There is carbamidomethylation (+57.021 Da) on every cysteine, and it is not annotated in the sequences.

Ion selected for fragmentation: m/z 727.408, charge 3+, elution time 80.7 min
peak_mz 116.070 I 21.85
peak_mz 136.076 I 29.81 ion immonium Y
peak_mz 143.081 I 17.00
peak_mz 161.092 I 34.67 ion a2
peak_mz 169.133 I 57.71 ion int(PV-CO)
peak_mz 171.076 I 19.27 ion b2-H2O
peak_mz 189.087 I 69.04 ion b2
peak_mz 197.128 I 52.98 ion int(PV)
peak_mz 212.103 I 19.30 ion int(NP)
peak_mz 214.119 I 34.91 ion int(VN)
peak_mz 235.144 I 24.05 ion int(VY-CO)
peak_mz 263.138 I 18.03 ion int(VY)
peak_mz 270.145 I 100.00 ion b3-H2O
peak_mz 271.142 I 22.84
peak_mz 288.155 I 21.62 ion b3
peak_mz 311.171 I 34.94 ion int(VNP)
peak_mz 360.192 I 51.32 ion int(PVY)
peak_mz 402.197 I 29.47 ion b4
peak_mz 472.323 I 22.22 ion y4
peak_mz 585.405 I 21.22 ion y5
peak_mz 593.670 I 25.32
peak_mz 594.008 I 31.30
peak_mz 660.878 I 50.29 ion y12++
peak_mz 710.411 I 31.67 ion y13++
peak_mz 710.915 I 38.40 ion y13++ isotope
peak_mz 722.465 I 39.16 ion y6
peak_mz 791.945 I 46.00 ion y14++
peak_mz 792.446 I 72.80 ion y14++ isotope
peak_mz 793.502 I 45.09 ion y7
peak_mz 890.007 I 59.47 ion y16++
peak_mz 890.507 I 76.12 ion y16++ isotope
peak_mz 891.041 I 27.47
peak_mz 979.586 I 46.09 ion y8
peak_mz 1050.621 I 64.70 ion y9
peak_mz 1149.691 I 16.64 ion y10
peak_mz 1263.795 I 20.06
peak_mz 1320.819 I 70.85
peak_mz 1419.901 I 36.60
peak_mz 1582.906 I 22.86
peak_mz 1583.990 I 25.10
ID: STVNPVYVGNVAWAHILALR (confidence 0.99)
Molecular formula: C101H158N28O26
Explained intensity: 79%
Backbone bonds with an ion: 13 of 19
Measured neutral mass: 2179.202 Da
Order taken from the database: S1-T2, P5-V6, G9-N10, L17-R20

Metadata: The sample under study is from Homo sapiens. MS2 fragmentation method: HCD.